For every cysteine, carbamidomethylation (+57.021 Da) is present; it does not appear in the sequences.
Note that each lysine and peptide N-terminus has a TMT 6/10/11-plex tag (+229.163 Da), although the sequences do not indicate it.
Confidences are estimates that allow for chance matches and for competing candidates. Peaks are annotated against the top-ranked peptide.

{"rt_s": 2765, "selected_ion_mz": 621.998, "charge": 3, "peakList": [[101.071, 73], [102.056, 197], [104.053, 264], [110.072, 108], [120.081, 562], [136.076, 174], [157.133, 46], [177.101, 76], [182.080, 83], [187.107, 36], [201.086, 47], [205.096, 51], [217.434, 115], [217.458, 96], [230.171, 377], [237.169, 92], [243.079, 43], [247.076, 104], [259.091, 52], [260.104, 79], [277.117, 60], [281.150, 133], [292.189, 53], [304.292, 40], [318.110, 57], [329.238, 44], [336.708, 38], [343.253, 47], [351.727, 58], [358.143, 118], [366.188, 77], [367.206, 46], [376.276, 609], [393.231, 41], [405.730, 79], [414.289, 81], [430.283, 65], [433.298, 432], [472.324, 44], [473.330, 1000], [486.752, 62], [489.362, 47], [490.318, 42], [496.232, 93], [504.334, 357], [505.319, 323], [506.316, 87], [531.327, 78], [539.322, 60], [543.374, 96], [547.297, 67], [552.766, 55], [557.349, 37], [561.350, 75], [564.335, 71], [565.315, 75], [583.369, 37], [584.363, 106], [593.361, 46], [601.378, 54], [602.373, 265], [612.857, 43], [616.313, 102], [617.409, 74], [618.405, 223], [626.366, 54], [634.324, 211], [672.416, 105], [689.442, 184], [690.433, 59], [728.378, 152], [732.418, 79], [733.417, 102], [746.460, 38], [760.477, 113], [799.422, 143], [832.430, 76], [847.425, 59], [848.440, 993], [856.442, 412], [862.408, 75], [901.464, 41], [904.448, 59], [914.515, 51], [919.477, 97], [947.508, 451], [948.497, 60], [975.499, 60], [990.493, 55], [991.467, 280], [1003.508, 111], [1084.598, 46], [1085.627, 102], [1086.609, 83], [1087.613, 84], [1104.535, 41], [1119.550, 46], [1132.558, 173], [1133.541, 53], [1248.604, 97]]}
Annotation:
| m/z | ion |
|---|---|
| 376.276 | y1 +K |
| 473.330 | y2 +P |
| 237.169 | y2^2 |
| 732.418 | y4 +MQ |
| 565.315 | b3 +TFS |
| 728.378 | b4 +Y |
| 799.422 | b5 +A |
| 856.442 | b6 +G |
| 1003.508 | b7 +F |
| 1132.558 | b8 +E |
| 584.363 | y3-17 |
| 616.313 | prec-17^3 |
| 101.071 | imm(Q) |
| 102.056 | imm(E) |
| 104.053 | imm(M) |
| 120.081 | imm(F) |
| 136.076 | imm(Y) |
| 230.171 | tag ion |
Match: TFSYAGFEMQPK, 99%
Modified residues: only the fixed ones | Chemical formula: C81[13C]8H132N16[15N]2O23S | Theoretical neutral mass: 1862.9643 Da | Matched intensity: 36% | Neutral mass: 1862.972 Da | Order not shown by the fragments: T1-S3, M9-Q10

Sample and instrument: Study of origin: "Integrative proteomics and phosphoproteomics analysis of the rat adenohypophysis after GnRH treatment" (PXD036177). Sample: Rattus norvegicus. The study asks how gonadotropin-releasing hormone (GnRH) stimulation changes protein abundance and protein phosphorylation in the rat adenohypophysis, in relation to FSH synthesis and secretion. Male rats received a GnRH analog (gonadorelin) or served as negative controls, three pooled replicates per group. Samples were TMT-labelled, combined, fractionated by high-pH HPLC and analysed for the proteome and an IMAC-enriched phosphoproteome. The sample: material: adenohypophysis; multiplexed conditions: negative control and GnRH (gonadorelin) treated. Proteolytic enzyme: trypsin. Peptides were fragmented with HCD and the spectra were recorded on Q Exactive HF.